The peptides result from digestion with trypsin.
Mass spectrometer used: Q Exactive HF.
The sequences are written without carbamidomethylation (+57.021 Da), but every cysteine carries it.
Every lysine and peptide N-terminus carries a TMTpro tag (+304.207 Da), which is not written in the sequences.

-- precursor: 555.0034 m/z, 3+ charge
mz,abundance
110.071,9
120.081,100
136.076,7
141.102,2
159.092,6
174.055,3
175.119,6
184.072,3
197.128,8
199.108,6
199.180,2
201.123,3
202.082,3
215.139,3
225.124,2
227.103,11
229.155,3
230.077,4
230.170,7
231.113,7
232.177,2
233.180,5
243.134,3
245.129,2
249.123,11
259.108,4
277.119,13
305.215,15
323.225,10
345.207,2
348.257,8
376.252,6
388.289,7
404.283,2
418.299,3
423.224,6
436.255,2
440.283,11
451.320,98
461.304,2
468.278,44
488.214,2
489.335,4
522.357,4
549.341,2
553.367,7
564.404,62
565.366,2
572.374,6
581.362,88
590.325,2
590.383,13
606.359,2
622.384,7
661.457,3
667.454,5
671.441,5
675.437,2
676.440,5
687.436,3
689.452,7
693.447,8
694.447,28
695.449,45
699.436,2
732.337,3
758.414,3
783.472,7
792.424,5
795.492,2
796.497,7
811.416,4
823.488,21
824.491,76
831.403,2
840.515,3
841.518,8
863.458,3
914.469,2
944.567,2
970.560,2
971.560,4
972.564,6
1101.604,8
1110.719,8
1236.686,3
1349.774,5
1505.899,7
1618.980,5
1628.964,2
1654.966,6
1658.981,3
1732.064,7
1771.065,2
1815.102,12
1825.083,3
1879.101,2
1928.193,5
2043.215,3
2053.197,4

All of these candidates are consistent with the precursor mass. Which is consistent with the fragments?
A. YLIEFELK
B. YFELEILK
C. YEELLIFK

YLIEFELK, choice A. Matching the b and y ions to the spectrum gives 9 for A, 3 for B and 2 for C.

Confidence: 99%
Peak assignments: 451.32 y1 +K; 564.40 y2 +L; 693.45 y3 +E; 840.52 y4 +F; 468.28 b1 +Y; 581.36 b2 +L; 694.45 b3 +I; 823.49 b4 +E; 970.56 b5 +F; 675.44 y3-H2O; 676.44 b3-H2O; 440.28 a1; 553.37 a2; 795.49 a4; 215.14 internal-IE-CO; 225.12 internal-IE-H2O; 243.13 internal-IE; 249.12 internal-EF-CO; 259.11 internal-EF-H2O; 277.12 internal-EF; 120.08 immonium F; 136.08 immonium Y; 305.22 tag ion